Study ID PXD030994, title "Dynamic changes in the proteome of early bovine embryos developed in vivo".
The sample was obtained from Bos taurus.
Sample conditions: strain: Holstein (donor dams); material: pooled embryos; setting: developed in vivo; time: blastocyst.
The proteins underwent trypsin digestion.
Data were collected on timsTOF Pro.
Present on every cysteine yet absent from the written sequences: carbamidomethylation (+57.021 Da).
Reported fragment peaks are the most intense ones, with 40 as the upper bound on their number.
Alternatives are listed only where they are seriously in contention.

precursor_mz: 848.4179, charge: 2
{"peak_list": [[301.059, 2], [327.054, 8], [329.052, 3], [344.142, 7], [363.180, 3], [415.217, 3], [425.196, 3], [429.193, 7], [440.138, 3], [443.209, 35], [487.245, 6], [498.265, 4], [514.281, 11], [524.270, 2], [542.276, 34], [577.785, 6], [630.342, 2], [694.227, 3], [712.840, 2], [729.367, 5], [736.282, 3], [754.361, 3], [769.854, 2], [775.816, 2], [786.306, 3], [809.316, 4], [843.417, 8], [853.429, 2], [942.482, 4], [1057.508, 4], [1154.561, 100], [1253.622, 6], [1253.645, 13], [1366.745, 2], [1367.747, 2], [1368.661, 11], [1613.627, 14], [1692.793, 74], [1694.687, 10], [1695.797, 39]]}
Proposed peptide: VDIDVPDVNIEGPDAK 85%
Modified residues: none; Elemental formula: C73H118N18O28; Calculated monoisotopic mass: 1694.8363 Da; Error: -8.9 ppm; Intensity explained: 56%
Peak identities: y5 = 487.245, y7 = 729.367, y8 = 843.417, y9 = 942.482, y10 = 1057.508, y11 = 1154.561, y11^2+ = 577.785, y12 = 1253.645, y13 = 1368.661, b4 = 443.209, b5 = 542.276, b7 = 754.361, b8 = 853.429, b4-H2O = 425.196, b5-H2O = 524.270, a4 = 415.217, a5 = 514.281, int(DID) = 344.142